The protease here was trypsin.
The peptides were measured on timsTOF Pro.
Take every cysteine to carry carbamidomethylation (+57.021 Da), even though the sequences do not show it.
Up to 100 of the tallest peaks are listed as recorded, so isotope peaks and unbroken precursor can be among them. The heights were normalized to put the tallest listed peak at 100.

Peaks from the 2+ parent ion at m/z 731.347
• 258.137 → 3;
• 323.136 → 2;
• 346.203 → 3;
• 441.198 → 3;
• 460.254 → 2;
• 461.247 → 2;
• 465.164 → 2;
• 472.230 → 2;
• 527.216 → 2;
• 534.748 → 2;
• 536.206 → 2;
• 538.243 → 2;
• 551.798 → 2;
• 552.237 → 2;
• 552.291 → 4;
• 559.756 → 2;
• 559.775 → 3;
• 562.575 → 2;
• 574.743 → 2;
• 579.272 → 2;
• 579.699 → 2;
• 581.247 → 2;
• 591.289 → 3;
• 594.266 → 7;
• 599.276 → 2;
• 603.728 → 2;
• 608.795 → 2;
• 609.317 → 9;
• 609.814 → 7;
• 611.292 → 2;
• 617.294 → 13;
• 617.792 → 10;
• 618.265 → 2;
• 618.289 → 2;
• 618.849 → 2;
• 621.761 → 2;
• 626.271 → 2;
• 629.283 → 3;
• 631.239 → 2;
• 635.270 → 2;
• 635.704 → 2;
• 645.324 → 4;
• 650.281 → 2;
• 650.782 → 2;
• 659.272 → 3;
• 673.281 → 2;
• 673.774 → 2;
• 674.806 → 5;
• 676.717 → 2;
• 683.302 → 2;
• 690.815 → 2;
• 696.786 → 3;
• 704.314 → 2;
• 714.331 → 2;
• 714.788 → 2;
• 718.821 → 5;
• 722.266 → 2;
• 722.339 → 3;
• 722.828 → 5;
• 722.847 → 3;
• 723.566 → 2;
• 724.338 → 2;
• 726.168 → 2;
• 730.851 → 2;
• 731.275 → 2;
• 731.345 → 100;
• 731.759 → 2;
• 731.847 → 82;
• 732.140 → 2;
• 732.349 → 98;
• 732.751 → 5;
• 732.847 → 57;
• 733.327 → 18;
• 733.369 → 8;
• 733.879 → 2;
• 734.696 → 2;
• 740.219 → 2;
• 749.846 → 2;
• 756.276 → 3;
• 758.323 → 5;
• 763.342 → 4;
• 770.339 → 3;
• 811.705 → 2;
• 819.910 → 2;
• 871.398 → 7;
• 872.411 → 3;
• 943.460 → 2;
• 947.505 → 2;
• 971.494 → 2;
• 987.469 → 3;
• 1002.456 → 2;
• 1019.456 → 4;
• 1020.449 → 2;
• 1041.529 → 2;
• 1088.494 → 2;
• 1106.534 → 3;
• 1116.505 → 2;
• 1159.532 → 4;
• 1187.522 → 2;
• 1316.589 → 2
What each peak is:
346.20,y3 +AQK
460.25,y4 +N
591.29,y5 +M
551.80,y9^2+
609.32,y10^2+ +D
629.28,b5
758.32,b6 +E
871.40,b7 +L
1002.46,b8 +M
1116.51,b9 +N
1187.52,b10 +A
594.27,b10^2+
258.14,y2-NH3
1088.49,a9
1159.53,a10
722.34,precursor-H2O^2+
722.83,precursor-NH3^2+
731.35,precursor^2+
609.81,y10^2+ isotope
722.85,precursor-H2O^2+ isotope
731.85,precursor^2+ isotope
732.35,precursor^2+ 2nd isotope
732.85,precursor^2+ 3rd isotope
Ranked matches:
* EDDRIELMNAQK | confident
Modified residues: none
Bond coverage: 8 of 11
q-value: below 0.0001
Measured neutral mass: 1460.679 Da